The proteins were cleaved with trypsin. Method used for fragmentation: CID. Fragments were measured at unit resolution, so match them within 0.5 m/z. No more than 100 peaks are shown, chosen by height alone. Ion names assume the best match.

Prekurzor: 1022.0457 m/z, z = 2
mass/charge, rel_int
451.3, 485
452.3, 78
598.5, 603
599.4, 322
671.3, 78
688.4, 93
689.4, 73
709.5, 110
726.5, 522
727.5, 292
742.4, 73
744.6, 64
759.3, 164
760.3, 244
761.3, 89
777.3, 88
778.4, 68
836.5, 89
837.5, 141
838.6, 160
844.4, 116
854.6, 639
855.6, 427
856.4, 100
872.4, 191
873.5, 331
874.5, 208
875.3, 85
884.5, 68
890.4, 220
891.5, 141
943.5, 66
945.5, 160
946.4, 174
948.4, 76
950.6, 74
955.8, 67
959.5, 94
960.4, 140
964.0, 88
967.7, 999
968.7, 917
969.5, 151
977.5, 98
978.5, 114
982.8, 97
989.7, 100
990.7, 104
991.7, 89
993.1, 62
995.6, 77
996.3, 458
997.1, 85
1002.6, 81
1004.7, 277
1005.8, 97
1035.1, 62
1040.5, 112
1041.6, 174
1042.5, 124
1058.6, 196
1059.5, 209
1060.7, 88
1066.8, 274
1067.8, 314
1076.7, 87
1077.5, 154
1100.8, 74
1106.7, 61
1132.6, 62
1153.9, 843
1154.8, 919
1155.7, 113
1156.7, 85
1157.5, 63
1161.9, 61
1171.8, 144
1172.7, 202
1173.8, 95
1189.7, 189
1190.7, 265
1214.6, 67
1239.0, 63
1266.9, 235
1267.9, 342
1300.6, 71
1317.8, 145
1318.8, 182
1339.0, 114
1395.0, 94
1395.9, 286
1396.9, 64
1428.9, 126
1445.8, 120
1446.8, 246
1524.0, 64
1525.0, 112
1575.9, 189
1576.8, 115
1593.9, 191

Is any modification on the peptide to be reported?
Yes. Modification(s): a TMTpro tag on K15.

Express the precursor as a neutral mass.
2042.077 Da; that is (m/z − 1.00728) times 2.

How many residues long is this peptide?
A total of 15 residues.

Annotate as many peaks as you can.
451.3,y1
452.3,y1 iso1
598.5,y2
688.4,b6-H2O
709.5,y3-NH3
726.5,y3
727.5,y3 iso1
759.3,b7-H2O
760.3,b7-NH3
761.3,b7-NH3 iso1
777.3,b7
836.5,y4-H2O
837.5,y4-NH3
854.6,y4
855.6,y4 iso1
872.4,b8-H2O
873.5,b8-NH3
874.5,b8-NH3 iso1
890.4,b8
891.5,b8 iso1
950.6,y5-NH3
959.5,b9-H2O
960.4,b9-NH3
967.7,y5
977.5,b9
1058.6,b10-H2O
1059.5,b10-NH3
1060.7,b10-NH3 iso1
1066.8,y6
1076.7,b10
1153.9,y7
1172.7,b11-NH3
1173.8,b11-NH3 iso1
1189.7,b11
1266.9,y8
1300.6,b12-NH3
1317.8,b12
1395.0,y10
1445.8,b13
1524.0,y11
1575.9,b14-NH3
1576.8,b14-NH3 iso1

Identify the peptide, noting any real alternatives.
EFNEEGALSVLQQFK[+304.2071] - secure, 99%